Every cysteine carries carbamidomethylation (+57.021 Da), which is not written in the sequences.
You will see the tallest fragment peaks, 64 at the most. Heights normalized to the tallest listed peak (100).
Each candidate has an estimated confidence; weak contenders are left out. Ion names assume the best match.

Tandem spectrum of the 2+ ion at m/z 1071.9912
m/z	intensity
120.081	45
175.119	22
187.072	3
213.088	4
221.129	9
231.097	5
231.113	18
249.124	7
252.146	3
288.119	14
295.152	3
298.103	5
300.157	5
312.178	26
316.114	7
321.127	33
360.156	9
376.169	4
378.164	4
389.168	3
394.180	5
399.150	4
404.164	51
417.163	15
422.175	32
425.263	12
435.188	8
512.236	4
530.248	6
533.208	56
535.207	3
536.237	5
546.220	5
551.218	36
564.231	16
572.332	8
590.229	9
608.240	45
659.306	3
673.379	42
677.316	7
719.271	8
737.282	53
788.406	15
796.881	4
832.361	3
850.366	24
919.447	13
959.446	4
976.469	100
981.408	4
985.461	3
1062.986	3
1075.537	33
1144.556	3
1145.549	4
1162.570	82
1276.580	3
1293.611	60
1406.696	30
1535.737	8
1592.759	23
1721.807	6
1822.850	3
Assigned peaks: y(1) 175.119; y(2) 312.178; y(3) 425.263; y(4) 572.332; y(5) 673.379; y(6) 788.406; y(7) 919.447; y(8) 976.469; y(9) 1075.537; y(10) 1162.570; y(11) 1293.611; y(12) 1406.696; y(13) 1535.737; y(14) 1592.759; y(14)^2 796.881; y(15) 1721.807; y(16) 1822.850; y(17)^2 985.461; b(2) 321.127; b(3) 422.175; b(4) 551.218; b(5) 608.240; b(6) 737.282; b(7) 850.366; b(8) 981.408; y(2)-NH3 295.152; y(8)-NH3 959.446; y(10)-H2O 1144.556; y(10)-NH3 1145.549; y(11)-NH3 1276.580; b(3)-H2O 404.164; b(4)-H2O 533.208; b(5)-H2O 590.229; b(6)-H2O 719.271; b(7)-H2O 832.361; a(3) 394.180; prec-H2O^2 1062.986; int(EG) 187.072; int(TE-H2O) 213.088; int(FT-CO) 221.129; int(TE) 231.097; int(FT-H2O) 231.113; int(FT) 249.124; int(TEG) 288.119; int(EGE-H2O) 298.103; int(GEL) 300.157; int(EGE) 316.114; int(FTE-H2O) 360.156; int(FTE) 378.164; int(TEGE) 417.163; int(FTEG) 435.188; F immonium 120.081
Proposed sequence: [Acetyl]-MFTEGELMSVGMDTFIHR - 99%
PTMs: acetylation on the N-terminus
Chemical formula: C93H143N23O29S3
Monoisotopic mass: 2141.9584 Da
Precursor mass error: +4.4 ppm
Bond coverage: 17 of 17
Protein match: Serine/threonine-protein kinase STK11 (STK11, Q15831)
Residues: 11-28
Protein's organism: Homo sapiens
Order taken from the database: none

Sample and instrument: Sample species: Homo sapiens. The fragments were produced by HCD.